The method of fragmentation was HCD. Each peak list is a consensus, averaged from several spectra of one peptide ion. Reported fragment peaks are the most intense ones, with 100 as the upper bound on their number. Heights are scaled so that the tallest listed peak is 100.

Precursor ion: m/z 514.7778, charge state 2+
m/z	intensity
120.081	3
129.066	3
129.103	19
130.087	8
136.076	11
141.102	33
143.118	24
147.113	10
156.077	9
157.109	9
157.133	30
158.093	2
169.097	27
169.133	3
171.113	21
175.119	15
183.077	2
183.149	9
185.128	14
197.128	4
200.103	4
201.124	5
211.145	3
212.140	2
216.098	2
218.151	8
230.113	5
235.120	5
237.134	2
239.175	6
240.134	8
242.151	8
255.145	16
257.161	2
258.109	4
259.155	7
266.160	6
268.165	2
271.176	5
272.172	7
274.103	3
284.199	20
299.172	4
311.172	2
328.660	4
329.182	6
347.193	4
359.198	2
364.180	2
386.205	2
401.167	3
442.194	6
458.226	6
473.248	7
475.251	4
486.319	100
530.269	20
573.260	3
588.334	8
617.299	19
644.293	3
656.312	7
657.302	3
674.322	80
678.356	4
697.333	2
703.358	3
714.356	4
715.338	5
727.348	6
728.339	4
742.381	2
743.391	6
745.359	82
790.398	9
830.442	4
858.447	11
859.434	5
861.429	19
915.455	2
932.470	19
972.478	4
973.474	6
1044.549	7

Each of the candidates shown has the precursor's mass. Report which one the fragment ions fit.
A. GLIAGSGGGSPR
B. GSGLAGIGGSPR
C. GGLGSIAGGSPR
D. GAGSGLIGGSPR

Answer: A
Matching b and y ions: 10 for A, 5 for B, 5 for C and 5 for D.

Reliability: almost certain
Explained peaks: 175.119 [y1 +R]; 272.172 [y2 +P]; 473.248 [y5 +GGS]; 530.269 [y6 +G]; 617.299 [y7 +S]; 674.322 [y8 +G]; 745.359 [y9 +A]; 858.447 [y10 +I]; 171.113 [b2 +GL]; 284.199 [b3 +I]; 157.109 [y1-H2O]; 158.093 [y1-NH3]; 255.145 [y2-NH3]; 656.312 [y8-H2O]; 657.302 [y8-NH3]; 328.660 [y8-H2O 2+]; 727.348 [y9-H2O]; 728.339 [y9-NH3]; 364.180 [y9-H2O 2+]; 143.118 [a2]; 216.098 [int(AGS)]; 242.151 [int(IAG)]; 329.182 [int(IAGS)]